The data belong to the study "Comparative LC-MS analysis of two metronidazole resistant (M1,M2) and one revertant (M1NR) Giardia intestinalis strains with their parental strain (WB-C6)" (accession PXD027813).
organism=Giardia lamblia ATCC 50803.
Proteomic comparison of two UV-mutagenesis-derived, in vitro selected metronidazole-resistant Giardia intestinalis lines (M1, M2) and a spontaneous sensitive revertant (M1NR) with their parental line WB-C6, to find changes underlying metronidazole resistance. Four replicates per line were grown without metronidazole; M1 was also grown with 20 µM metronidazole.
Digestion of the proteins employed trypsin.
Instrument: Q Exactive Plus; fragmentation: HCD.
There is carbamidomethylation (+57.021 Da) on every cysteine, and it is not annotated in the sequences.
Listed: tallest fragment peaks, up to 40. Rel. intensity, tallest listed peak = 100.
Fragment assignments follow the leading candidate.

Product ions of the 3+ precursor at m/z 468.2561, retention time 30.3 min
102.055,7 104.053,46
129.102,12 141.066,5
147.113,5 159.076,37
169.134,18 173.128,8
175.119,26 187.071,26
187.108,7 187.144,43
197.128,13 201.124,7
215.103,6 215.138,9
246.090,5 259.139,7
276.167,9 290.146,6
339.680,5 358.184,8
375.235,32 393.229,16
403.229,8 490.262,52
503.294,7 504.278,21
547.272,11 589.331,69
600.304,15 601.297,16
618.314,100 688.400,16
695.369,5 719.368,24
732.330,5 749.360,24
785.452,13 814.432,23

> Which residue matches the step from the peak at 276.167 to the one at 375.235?
The residue matching the gap of 99.068 is valine (V), residue mass 99.068.

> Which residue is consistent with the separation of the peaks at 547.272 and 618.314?
Gap of 71.042 observed, consistent with residue mass 71.037 for alanine (A).

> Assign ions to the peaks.
102.055,immonium E
169.134,internal-PV-CO
173.128,internal-VT-CO
175.119,y1+
187.108,internal-VD-CO
197.128,internal-PV
201.124,internal-VT
215.103,internal-VD
259.139,y2-NH3+
276.167,y2+
358.184,b7++
375.235,y3+
393.229,y7++
490.262,y4+
547.272,b5+
589.331,y5+
600.304,b6-H2O+
618.314,b6+
688.400,y6+
785.452,y7+
814.432,b8+

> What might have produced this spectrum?
KSTTEAPVVDVTR
Assignment confidence: confident
Other possibilities: n/a

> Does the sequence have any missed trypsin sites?
Yes, 1; the enzyme did not cut after K1.

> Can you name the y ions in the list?
y1, y2, y3, y4, y5, y6 and y7.

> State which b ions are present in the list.
b5, b6, b7 and b8.